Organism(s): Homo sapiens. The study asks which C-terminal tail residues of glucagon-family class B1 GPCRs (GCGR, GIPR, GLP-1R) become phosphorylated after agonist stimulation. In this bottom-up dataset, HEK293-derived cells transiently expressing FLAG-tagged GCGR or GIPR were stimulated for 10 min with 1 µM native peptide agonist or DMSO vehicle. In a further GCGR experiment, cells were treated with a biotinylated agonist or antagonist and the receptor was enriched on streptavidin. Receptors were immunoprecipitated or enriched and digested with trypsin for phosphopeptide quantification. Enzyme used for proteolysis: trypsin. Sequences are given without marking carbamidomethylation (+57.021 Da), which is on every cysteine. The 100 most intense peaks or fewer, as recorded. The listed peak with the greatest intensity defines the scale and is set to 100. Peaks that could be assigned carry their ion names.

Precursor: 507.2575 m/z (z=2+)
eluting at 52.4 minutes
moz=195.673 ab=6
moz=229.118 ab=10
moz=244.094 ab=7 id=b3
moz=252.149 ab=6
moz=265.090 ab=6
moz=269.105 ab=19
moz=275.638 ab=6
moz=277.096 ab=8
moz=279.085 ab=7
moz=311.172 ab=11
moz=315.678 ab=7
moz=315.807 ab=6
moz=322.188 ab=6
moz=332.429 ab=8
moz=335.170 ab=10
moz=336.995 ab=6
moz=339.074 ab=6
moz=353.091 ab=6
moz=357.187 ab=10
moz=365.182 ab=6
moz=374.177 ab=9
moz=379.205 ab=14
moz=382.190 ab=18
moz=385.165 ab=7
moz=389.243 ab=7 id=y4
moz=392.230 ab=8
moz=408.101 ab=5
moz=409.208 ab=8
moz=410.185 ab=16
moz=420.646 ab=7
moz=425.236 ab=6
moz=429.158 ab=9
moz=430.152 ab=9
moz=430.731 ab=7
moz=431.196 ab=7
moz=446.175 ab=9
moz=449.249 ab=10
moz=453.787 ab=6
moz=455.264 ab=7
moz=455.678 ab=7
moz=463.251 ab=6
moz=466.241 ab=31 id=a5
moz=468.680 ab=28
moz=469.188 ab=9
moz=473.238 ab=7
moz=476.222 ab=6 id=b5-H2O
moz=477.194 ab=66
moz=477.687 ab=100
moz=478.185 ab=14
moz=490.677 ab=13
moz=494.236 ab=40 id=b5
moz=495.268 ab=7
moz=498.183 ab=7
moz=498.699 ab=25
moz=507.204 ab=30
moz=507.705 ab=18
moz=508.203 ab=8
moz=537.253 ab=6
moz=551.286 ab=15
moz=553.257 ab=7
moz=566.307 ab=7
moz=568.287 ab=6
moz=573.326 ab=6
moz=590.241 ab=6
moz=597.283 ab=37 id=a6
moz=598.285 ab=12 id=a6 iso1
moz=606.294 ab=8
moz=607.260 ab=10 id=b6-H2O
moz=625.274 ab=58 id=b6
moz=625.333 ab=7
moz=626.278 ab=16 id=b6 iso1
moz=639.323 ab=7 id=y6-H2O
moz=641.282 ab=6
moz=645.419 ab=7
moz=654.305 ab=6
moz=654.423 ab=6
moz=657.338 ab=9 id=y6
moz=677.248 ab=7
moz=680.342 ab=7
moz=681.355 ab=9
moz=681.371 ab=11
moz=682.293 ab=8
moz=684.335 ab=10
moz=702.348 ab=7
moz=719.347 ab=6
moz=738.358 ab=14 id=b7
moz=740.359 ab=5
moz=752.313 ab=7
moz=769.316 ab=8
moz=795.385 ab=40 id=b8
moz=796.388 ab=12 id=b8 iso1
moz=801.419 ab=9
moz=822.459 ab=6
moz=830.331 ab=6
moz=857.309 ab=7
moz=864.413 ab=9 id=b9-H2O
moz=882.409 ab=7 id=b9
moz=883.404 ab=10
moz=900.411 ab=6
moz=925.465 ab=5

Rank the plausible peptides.
DGALHMIGSL
Estimated confidence: very strong
Not ruled out: none

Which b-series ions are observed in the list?
b3, b5, b6, b7, b8 and b9.